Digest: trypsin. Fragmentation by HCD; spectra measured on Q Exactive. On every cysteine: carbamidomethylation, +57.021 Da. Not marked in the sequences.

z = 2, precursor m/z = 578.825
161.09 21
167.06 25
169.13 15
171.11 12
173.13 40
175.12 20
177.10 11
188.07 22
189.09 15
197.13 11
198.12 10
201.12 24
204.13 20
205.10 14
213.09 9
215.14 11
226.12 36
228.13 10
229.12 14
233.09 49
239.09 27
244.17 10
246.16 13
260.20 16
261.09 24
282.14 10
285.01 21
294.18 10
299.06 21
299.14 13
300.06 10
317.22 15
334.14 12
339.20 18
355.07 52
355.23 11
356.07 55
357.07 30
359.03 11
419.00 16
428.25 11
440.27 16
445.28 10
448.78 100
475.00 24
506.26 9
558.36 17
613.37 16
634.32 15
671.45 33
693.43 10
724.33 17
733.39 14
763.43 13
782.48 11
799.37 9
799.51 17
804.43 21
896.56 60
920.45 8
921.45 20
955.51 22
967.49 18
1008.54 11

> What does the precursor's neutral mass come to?
1155.635 Da, obtained as 2 × (m/z − 1.00728).

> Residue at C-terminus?
K, that is, lysine.

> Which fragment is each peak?
y2 204.13, a2 233.09, b2 261.09, y3 317.22, internal-PQL 339.20, internal-QLL 355.23, y4-NH3 428.25, y8-NH3²⁺ 440.27, y4 445.28, y8²⁺ 448.78, y5 558.36, y6 671.45, internal-PQLLQI 693.43, y7-NH3 782.48, y7 799.51, y8 896.56

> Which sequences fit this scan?
MEPQLLQIGK, probability 0.99